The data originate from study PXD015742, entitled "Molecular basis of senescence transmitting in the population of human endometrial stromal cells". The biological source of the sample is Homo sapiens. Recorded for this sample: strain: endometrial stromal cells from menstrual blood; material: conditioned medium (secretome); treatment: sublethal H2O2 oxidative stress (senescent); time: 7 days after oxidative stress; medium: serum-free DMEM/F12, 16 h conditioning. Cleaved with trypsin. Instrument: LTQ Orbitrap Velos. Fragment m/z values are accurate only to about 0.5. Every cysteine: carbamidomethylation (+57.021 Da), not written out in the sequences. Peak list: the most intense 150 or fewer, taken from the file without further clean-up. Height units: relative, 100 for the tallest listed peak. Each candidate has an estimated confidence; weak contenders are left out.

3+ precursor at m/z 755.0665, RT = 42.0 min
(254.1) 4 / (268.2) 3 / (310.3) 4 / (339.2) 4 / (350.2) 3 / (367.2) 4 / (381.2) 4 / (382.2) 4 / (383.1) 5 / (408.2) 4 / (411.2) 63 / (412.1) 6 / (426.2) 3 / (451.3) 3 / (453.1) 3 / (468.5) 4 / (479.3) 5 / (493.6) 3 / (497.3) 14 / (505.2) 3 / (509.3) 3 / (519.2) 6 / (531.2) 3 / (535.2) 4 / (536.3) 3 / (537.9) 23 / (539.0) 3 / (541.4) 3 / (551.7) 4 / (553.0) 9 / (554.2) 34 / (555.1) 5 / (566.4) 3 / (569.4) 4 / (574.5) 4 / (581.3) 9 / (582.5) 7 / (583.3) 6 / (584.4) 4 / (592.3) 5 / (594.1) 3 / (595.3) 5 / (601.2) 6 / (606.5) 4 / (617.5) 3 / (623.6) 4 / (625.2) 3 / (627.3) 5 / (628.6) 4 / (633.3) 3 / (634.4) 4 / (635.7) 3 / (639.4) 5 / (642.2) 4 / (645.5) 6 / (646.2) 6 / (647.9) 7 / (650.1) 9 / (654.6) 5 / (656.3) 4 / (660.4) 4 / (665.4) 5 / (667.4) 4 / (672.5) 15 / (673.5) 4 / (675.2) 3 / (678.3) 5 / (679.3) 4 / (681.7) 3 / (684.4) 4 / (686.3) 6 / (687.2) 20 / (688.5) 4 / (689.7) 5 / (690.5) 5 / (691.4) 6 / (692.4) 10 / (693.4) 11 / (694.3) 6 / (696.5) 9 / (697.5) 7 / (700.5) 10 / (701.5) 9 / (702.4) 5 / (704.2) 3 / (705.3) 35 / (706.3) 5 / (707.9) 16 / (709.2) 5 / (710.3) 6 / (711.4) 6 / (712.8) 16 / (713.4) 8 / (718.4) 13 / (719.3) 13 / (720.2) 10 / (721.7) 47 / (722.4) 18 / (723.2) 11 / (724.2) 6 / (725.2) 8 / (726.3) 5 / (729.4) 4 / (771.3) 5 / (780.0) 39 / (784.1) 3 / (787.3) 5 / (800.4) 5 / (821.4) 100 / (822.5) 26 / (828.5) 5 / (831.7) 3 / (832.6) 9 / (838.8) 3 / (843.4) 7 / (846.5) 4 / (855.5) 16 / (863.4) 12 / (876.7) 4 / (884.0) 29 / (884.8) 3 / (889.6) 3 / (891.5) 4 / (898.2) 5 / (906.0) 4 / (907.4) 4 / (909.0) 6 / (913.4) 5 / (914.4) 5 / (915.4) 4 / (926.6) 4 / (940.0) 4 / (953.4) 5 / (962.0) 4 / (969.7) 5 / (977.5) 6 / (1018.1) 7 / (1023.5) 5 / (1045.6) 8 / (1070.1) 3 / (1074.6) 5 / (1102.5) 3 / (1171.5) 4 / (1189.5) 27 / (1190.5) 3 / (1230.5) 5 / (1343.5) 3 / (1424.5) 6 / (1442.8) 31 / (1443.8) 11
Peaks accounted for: y5 (497.3) | y6 (554.2) | y7 (667.4) | y9 (821.4) | y9(2+) (411.2) | y11 (977.5) | y12 (1074.6) | y12(2+) (537.9) | y13(2+) (581.3) | y18(2+) (780.0) | y22(2+) (962.0) | b6 (535.2) | b7 (592.3) | b8 (705.3) | b13 (1102.5) | b14 (1189.5) | b16 (1343.5) | b16(2+) (672.5) | b17 (1442.8) | b17(2+) (721.7) | b20(2+) (855.5) | b21(2+) (884.0) | b17-H2O(2+) (712.8) | y6+i (555.1) | y9+i (822.5) | b14+i (1190.5) | b17+i (1443.8)
Best candidate: GEPGPPGLPGSVGSPGVPGIGPPGAR
Confidence: very strong
Share of listed intensity explained: 46%; Backbone bonds with an ion: 12 of 25; From protein: Collagen alpha-1(IV) chain (COL4A1, P02462); Location: 782-807; Measured neutral mass: 2262.178 Da; Order taken from the database: G1-G4, P9-G13, P18-G19, P22-R26